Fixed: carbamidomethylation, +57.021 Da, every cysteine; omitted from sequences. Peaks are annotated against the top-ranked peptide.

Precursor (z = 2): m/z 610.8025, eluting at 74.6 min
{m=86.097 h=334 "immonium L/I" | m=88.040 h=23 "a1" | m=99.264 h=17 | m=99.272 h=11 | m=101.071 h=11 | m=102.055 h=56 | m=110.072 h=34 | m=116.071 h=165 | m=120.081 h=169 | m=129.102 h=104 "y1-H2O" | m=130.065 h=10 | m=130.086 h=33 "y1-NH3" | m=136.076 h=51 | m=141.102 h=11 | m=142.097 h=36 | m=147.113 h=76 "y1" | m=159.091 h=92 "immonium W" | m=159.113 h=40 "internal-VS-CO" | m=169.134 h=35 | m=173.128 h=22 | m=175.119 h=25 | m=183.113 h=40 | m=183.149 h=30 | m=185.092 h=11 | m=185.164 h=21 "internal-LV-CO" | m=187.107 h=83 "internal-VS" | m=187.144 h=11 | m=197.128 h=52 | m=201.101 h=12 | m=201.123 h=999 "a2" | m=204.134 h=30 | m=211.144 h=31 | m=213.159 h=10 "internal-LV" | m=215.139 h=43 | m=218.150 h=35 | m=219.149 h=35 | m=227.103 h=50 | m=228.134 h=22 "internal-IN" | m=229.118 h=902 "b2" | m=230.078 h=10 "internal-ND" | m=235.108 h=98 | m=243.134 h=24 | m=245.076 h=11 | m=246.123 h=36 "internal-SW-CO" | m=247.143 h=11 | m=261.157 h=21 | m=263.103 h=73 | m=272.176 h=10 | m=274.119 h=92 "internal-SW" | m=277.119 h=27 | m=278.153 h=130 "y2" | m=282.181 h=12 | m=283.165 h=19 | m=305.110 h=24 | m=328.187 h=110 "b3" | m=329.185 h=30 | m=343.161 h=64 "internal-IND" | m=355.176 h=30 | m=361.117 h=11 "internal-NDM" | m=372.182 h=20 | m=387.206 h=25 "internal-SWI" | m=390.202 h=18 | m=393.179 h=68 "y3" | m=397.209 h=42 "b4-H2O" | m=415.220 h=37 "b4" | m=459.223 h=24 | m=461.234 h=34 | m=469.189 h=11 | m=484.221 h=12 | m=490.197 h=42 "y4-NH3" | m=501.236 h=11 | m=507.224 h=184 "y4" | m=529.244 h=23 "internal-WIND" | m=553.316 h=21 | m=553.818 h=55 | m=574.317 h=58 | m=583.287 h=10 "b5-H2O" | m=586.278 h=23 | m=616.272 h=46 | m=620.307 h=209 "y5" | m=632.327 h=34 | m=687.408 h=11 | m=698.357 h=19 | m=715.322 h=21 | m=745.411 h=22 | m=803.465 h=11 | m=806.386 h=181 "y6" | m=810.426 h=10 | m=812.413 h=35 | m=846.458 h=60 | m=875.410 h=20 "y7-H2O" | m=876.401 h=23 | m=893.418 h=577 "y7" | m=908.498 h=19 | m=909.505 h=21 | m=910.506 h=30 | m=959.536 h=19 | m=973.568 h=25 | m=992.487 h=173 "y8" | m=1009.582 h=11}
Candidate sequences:
1) DLVSWINDMK, 99%
Elemental formula: C54H85N13O17S | Mass error: -0.2 ppm | Share of listed intensity explained: 69% | Bond coverage: 8 of 9 | From protein: Spectrin alpha chain (PSYICH_LOCUS6512, A0A9P0G8J2) | Location: 376-385 | Precursor neutral mass: 1219.590 Da | Residues the ladder does not order: D1-L2

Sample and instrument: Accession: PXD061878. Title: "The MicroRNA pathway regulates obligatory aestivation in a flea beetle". The sample under study is from Psylliodes chrysocephalus. enzyme=trypsin. Spectra were recorded on Q Exactive using HCD fragmentation.